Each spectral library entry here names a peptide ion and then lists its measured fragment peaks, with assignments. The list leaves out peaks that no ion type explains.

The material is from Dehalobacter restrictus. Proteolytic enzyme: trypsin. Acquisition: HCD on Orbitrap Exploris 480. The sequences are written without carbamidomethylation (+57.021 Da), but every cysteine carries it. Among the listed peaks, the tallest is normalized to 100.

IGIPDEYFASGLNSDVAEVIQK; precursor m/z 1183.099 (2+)
[342.129, 100] [PDE internal],
[1359.711, 75] [y13],
[505.192, 74] [PDEY internal],
[1430.748, 62] [y14],
[1272.679, 52] [y12],
[388.255, 49] [y3],
[687.403, 45] [y6],
[487.324, 43] [y4],
[1102.573, 40] [y10],
[213.087, 40] [PD internal],
[1577.820, 37] [y15],
[652.261, 36] [PDEYF internal],
[275.172, 33] [y2],
[258.145, 31] [y2-NH3],
[723.298, 30] [PDEYFA internal],
[616.365, 27] [y5],
[786.471, 25] [y7],
[988.532, 24] [y9],
[1041.505, 21] [y19 2+],
[257.161, 18] [y2-H2O],
[1215.658, 16] [y11],
[242.150, 16] [IQ internal],
[1740.878, 14] [y16],
[901.497, 12] [y8],
[147.113, 11] [y1],
[171.113, 10] [b2],
[300.155, 9] [VAE internal],
[597.325, 9] [a6],
[408.140, 9] [DEY internal],
[284.197, 9] [b3],
[788.385, 9] [b7],
[760.386, 9] [a7],
[1085.550, 9] [y10-NH3],
[625.320, 9] [b6],
[129.102, 8] [y1-H2O],
[935.452, 8] [b8],
[1006.485, 7] [b9],
[607.308, 7] [b6-H2O],
[185.092, 7] [PD-CO internal],
[201.087, 7] [AE internal],
[293.113, 6] [EY internal],
[455.214, 6] [IPDE internal],
[120.081, 6] [imm(F)],
[1032.500, 6] [y19-H2O 2+],
[1342.694, 6] [y13-NH3],
[907.457, 5] [a8],
[1093.517, 5] [b10],
[130.086, 5] [y1-NH3],
[1341.699, 5] [y13-H2O],
[2081.995, 5] [y19]
Chance of being right: 99%

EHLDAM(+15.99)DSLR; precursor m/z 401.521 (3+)
[175.119, 100] [y1],
[110.071, 57] [imm(H)],
[490.262, 55] [y4],
[566.257, 31] [b5],
[375.235, 30] [y3],
[249.099, 28] [b2-H2O],
[477.209, 24] [b4-H2O],
[288.204, 19] [y2],
[495.220, 16] [b4],
[267.109, 16] [b2],
[158.092, 13] [y1-NH3],
[548.247, 11] [b5-H2O],
[380.189, 10] [b3],
[112.087, 10] [imm(R-NH3)],
[271.177, 9] [y2-NH3],
[472.253, 9] [y4-H2O],
[538.263, 8] [a5],
[362.182, 7] [b3-H2O],
[239.115, 6] [a2],
[759.364, 5] [y7-CH4SO]
Chance of being right: 99%

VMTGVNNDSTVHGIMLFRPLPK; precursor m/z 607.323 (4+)
[203.121, 100] [a2],
[1171.702, 44] [y10],
[970.015, 39] [y17 2+],
[129.102, 37] [y1-H2O],
[654.884, 37] [y11 2+],
[1001.596, 28] [y8],
[231.117, 26] [b2],
[110.071, 25] [imm(H)],
[244.166, 23] [y2],
[1308.761, 22] [y11],
[798.458, 22] [y14 2+],
[159.076, 21] [TG internal],
[912.992, 18] [y16 2+],
[856.472, 16] [y15 2+ 13C],
[961.502, 16] [y17-NH3 2+],
[870.555, 14] [y7],
[855.972, 14] [y15 2+],
[757.471, 13] [y6],
[258.145, 9] [TGV internal],
[1114.680, 9] [y9],
[233.096, 9] [MT internal],
[157.097, 8] [GV internal],
[131.081, 8] [TG-CO internal],
[586.355, 7] [y10 2+],
[205.101, 7] [MT-CO internal],
[704.418, 7] [y12 2+],
[610.404, 7] [y5],
[454.303, 6] [y4],
[229.093, 6] [NN internal],
[754.942, 6] [y13 2+],
[226.155, 6] [y2-H2O],
[1048.063, 6] [y19 2+],
[904.480, 5] [y16-NH3 2+],
[344.120, 5] [NND internal],
[272.107, 5] [MTG-H2O internal],
[147.113, 4] [y1],
[214.118, 4] [VN internal],
[332.164, 4] [b3],
[240.134, 4] [TGV-H2O internal],
[1019.552, 4] [y18 2+],
[195.088, 4] [HG internal],
[372.188, 4] [TGVN internal],
[437.259, 4] [y11 3+ 13C],
[1407.832, 4] [y12],
[308.172, 4] [HGI internal],
[961.010, 3] [y17-H2O 2+],
[290.117, 3] [MTG internal],
[647.012, 3] [y17 3+],
[230.078, 3] [ND internal],
[436.926, 3] [y11 3+],
[846.968, 3] [y15-H2O 2+],
[1039.545, 3] [y19-NH3 2+],
[371.176, 3] [b4-H2O],
[120.081, 3] [imm(F)],
[532.639, 3] [y14 3+],
[389.186, 3] [b4],
[361.190, 2] [a4],
[501.302, 2] [y8 2+],
[271.140, 2] [GVN internal],
[237.135, 2] [VH internal]
Chance of being right: 99%

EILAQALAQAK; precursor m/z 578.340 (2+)
[215.139, 100] [a2],
[800.462, 54] [y8],
[601.367, 47] [y6],
[243.134, 46] [b2],
[913.547, 34] [y9],
[417.246, 32] [y4],
[729.425, 28] [y7],
[530.330, 23] [y5],
[338.208, 23] [b3-H2O],
[712.399, 22] [y7-NH3],
[200.103, 16] [AQ internal],
[384.224, 16] [LAQA internal],
[313.187, 14] [LAQ internal],
[346.209, 14] [y3],
[218.150, 11] [y2],
[271.141, 11] [AQA internal],
[225.124, 11] [b2-H2O],
[329.181, 9] [y3-NH3],
[328.198, 6] [y3-H2O],
[409.244, 6] [b4-H2O],
[783.436, 5] [y8-NH3],
[147.113, 5] [y1],
[129.102, 4] [y1-H2O],
[608.339, 4] [b6-H2O],
[427.259, 3] [b4],
[256.166, 3] [ALA internal],
[200.139, 3] [y2-H2O],
[537.303, 3] [b5-H2O],
[896.520, 3] [y9-NH3],
[400.220, 2] [y4-NH3],
[227.176, 2] [IL internal],
[130.086, 2] [y1-NH3],
[199.181, 2] [IL-CO internal],
[172.108, 2] [AQ-CO internal],
[426.270, 1] [ILAQ internal],
[626.354, 1] [b6],
[365.217, 1] [y7 2+],
[555.317, 1] [b5],
[265.669, 1] [y5 2+],
[298.213, 1] [ILA internal]
Chance of being right: 99%

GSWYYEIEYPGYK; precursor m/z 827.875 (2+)
[464.250, 100] [y4],
[159.092, 87] [imm(W)],
[313.130, 40] [b3-H2O],
[627.314, 28] [y5],
[1161.546, 28] [y9],
[136.076, 21] [imm(Y)],
[998.483, 20] [y8],
[869.440, 16] [y7],
[756.356, 15] [y6],
[331.140, 14] [b3],
[322.155, 12] [WY-CO internal],
[1324.610, 9] [y10],
[318.145, 9] [YPG internal],
[293.114, 7] [YE internal],
[299.139, 7] [YY-CO internal],
[310.176, 6] [y2],
[367.198, 6] [y3],
[466.208, 5] [a4],
[147.113, 5] [y1],
[456.177, 5] [YYE internal],
[535.239, 5] [YEIE internal],
[446.240, 4] [y4-H2O],
[129.102, 4] [y1-H2O],
[327.134, 4] [YY internal],
[155.081, 4] [PG internal],
[406.198, 4] [YEI internal],
[980.472, 4] [y8-H2O],
[494.204, 3] [b4],
[738.345, 3] [y6-H2O],
[274.119, 3] [SW internal],
[350.152, 3] [WY internal],
[476.194, 3] [b4-H2O],
[243.134, 3] [EI internal],
[130.086, 3] [y1-NH3],
[372.178, 3] [EIE internal],
[256.108, 2] [SW-H2O internal],
[639.255, 2] [b5-H2O],
[481.206, 2] [YPGY internal],
[303.146, 2] [a3],
[265.119, 2] [YE-CO internal],
[215.139, 2] [EI-CO internal],
[768.299, 2] [b6-H2O],
[354.166, 2] [EIE-H2O internal],
[145.061, 1] [b2],
[569.261, 1] [YYEI internal],
[246.124, 1] [SW-CO internal]
Chance of being right: 99%

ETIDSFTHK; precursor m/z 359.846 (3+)
[120.081, 100] [imm(F)],
[734.346, 95] [y6],
[385.219, 71] [y3],
[110.071, 63] [imm(H)],
[532.288, 53] [y4],
[284.172, 52] [y2],
[367.677, 44] [y6 2+],
[310.164, 40] [y5 2+],
[147.113, 32] [y1],
[129.102, 24] [y1-H2O],
[213.087, 23] [b2-H2O],
[716.335, 23] [y6-H2O],
[266.162, 23] [y2-H2O],
[130.086, 21] [y1-NH3],
[266.648, 17] [y4 2+],
[601.309, 12] [y5-H2O],
[514.276, 12] [y4-H2O],
[367.209, 11] [y3-H2O],
[301.158, 11] [y5-H2O 2+],
[386.183, 8] [FTH internal],
[424.218, 7] [y7 2+],
[473.214, 7] [SFTH internal],
[203.103, 6] [a2]
Chance of being right: 99%